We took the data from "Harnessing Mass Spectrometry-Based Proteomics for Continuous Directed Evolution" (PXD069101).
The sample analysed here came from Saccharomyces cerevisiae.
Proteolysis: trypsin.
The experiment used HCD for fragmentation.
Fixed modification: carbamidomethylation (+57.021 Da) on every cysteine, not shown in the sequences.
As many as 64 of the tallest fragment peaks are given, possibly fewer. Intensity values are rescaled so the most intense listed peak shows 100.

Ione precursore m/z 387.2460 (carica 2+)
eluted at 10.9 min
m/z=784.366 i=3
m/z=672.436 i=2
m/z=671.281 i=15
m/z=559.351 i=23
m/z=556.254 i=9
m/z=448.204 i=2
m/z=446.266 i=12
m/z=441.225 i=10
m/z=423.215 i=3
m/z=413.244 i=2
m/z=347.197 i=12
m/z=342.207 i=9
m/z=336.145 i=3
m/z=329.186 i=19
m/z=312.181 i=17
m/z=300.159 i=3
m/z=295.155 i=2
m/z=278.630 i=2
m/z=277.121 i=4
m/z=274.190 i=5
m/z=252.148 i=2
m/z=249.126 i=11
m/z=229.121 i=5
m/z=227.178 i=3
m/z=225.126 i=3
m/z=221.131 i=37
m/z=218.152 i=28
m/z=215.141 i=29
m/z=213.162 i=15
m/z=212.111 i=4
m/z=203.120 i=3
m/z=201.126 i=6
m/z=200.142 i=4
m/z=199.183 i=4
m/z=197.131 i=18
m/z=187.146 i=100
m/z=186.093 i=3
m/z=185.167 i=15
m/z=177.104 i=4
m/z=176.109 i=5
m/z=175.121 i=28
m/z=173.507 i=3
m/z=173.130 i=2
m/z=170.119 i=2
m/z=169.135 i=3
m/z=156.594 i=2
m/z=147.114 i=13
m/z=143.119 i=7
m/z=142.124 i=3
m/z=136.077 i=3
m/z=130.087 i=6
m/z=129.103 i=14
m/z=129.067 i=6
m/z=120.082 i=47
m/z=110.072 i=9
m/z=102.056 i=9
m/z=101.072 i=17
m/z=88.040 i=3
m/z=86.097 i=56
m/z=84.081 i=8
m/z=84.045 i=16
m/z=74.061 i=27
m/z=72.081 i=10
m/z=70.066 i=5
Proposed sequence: TLLVEAK
Confidence in the match: firm, 99%
Elemental formula: C35H64N8O11 | Theoretical neutral mass: 772.4695 Da | Error: +10.3 ppm | Explained intensity: 62% | Cleavages seen: 6 of 6 | Protein match: Glutathione reductase (GLR1, P41921) | Protein positions: 49-55 | Measured neutral mass: 772.477 Da | Stretches of unproven order: none
Assigned peaks:
V immonium: 72.081
a1: 74.061
E-H2O immonium: 84.045
K-NH3 immonium: 84.081
L/I immonium: 86.097
E immonium: 102.056
y1-H2O: 129.103
y1-NH3: 130.087
y1: 147.114
LV-CO internal: 185.167
a2: 187.146
b2-H2O: 197.131
LL-CO internal: 199.183
y2-H2O: 200.142
y2-NH3: 201.126
LV internal: 213.162
b2: 215.141
y2: 218.152
LL internal: 227.178
VE internal: 229.121
VEA internal: 300.159
y3-H2O: 329.186
LVE internal: 342.207
y3: 347.197
LVEA internal: 413.244
y4: 446.266
y5: 559.351
y6: 672.436